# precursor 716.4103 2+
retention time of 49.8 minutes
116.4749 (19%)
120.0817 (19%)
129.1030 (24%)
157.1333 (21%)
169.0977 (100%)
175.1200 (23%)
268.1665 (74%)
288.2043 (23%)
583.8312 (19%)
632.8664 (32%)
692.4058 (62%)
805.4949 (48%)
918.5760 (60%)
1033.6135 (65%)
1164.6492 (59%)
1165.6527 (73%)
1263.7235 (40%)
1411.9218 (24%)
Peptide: PAVMDLIFKEIR [high]
Modifications: none | Formula: C66H110N16O17S | Calculated monoisotopic mass: 1430.7956 Da | Precursor error: +7.3 ppm | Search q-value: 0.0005 | Protein match: Insulinase family protein (GFC01_09250, A0A6N7IQX1) | Location: 309-320 | Observed mass: 1430.806 Da | Cleavage: one end was not made by the enzyme | Stretches of unproven order: P1-A2, F8-E10
Assigned peaks:
- 120.0817: imm. F
- 169.0977: b2
- 175.1200: y1
- 268.1665: b3
- 288.2043: y2
- 692.4058: y5
- 805.4949: y6
- 918.5760: y7
- 1033.6135: y8
- 1164.6492: y9
- 1165.6527: y9 M+1
- 1263.7235: y10

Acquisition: Sample: Desulfofundulus sp. TPOSR. Conditions of this sample: strain: TPOSR (DSM 110707); genome: GCF_011393055.1; material: cells; treatment: lactate (20 mM) as electron donor; time: mid-exponential phase. The protease here was trypsin. Data were collected with HCD fragmentation on Orbitrap Exploris 480.